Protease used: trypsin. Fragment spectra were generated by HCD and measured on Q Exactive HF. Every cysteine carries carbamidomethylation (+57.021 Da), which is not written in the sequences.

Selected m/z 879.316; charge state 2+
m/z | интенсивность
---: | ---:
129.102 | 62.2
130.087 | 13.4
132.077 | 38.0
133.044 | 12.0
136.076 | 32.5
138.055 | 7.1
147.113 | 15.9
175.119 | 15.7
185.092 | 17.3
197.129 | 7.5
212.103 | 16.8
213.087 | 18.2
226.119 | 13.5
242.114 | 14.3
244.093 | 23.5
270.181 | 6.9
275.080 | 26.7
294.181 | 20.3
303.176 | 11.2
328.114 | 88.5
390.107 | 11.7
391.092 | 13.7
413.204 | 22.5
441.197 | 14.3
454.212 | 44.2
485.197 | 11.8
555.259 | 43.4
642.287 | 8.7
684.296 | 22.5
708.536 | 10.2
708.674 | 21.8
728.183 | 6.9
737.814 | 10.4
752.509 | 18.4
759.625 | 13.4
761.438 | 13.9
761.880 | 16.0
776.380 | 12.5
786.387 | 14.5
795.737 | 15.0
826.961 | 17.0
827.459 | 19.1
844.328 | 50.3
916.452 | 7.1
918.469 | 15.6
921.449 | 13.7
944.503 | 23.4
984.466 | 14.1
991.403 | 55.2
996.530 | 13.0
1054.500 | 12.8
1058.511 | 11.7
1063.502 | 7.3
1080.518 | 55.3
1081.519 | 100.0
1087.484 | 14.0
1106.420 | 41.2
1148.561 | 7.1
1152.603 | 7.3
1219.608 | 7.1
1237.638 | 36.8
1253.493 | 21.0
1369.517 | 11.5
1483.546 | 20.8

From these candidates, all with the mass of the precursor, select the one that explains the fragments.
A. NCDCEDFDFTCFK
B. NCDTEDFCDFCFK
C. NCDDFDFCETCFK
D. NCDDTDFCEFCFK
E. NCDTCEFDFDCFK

It is C, NCDDFDFCETCFK.

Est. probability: 99%
Identified fragments: 129.10 is y1-H2O+ | 130.09 is y1-NH3+ | 133.04 is immonium C(cam) | 147.11 is y1+ | 275.08 is b2+ | 294.18 is y2+ | 390.11 is b3+ | 391.09 is CDD internal | 454.21 is y3+ | 555.26 is y4+ | 684.30 is y5+ | 844.33 is y6+ | 991.40 is y7+ | 1106.42 is y8+ | 1253.49 is y9+ | 1483.55 is y11+